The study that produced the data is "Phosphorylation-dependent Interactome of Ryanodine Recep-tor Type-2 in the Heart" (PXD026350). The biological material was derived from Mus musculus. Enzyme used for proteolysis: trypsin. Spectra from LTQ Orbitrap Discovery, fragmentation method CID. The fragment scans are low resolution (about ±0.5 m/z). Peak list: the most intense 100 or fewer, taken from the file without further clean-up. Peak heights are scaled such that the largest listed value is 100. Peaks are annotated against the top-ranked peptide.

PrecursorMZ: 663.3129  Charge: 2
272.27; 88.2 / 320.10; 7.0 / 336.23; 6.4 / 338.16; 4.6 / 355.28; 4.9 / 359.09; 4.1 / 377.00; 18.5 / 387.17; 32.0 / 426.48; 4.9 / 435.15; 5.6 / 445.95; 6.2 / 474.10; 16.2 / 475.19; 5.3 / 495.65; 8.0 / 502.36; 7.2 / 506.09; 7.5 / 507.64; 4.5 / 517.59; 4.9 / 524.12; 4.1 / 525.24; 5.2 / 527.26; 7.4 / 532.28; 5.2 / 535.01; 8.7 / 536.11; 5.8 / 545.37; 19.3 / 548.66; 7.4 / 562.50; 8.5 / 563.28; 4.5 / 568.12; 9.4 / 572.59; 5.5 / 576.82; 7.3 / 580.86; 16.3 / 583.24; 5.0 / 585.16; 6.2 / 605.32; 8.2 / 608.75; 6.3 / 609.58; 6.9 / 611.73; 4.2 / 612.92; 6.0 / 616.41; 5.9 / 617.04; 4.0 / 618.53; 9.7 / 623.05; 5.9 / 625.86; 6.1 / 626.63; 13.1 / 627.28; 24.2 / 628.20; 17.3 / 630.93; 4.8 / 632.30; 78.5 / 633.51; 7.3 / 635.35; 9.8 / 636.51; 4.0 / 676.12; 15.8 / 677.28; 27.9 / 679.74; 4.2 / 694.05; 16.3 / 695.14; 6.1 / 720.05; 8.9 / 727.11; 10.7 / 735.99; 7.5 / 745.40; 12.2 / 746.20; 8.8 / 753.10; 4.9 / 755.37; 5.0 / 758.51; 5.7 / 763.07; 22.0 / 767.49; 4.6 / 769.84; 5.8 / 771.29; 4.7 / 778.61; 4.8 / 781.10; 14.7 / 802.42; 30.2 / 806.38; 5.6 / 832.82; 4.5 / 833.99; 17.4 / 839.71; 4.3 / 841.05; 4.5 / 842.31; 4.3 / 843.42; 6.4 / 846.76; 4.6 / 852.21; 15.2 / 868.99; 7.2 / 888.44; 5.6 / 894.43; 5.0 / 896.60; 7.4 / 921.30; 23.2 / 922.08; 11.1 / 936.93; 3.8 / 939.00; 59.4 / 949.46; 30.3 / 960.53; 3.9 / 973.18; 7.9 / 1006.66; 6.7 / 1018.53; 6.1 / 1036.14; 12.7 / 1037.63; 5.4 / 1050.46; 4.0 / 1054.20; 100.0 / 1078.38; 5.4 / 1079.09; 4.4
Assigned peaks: y2 (272.27), b3-H2O (359.09), b3 (377.00), y3 (387.17), y4 (474.10), b4-H2O (506.09), b4 (524.12), y5 (545.37), y6 (632.30), b6-H2O (676.12), b6 (694.05), b6 iso1 (695.14), y7 (745.40), b7-H2O (763.07), b7 (781.10), y8 (802.42), b8 (852.21), b9-H2O (921.30), y9 (949.46), b10 (1054.20), y10-H2O (1078.38)
Best match: (+57.02)-DGFFGLSASDPR (65%) / D(+57.02)GFFGLSASDPR (5%) / other (30%)
Observed mass: 1324.611 Da